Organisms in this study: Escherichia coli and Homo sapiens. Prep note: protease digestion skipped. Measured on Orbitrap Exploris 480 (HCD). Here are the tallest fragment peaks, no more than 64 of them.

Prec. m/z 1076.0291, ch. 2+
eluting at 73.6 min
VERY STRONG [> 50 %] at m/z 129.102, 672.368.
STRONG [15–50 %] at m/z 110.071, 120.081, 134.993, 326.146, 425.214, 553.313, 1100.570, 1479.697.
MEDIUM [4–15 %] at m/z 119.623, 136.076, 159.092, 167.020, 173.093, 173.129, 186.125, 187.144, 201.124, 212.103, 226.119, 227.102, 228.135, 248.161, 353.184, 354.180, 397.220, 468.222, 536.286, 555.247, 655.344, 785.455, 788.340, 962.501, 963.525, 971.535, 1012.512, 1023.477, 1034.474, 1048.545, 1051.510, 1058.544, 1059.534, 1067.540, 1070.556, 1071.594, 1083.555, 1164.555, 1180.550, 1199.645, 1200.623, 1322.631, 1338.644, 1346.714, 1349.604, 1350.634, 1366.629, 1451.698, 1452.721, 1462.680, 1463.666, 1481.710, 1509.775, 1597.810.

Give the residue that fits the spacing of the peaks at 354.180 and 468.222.
The spacing comes out at 114.042. That corresponds to asparagine (N), residue mass 114.043.

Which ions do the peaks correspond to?
248.161 -> y(2) +KT; 672.368 -> y(6); 785.455 -> y(7) +I; 971.535 -> y(8) +W; 1100.570 -> y(9) +E; 1199.645 -> y(10) +V; 1346.714 -> y(11) +F; 1509.775 -> y(12) +Y; 354.180 -> b(3) +(pyro)-QNK; 468.222 -> b(4) +N; 555.247 -> b(5) +S; 1479.697 -> b(12); 655.344 -> y(6)-NH3; 1083.555 -> y(9)-NH3; 1462.680 -> b(12)-NH3; 1451.698 -> a(12); 212.103 -> internal PN; 326.146 -> internal PNN; 425.214 -> internal PNNV; 553.313 -> internal PNNVK; 120.081 -> imm(F); 136.076 -> imm(Y); 159.092 -> imm(W)

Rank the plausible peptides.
{"(pyro)-QNKNSSYFVEWIPNNVKT": "99%"}

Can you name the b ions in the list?
b3, b4, b5 and b12.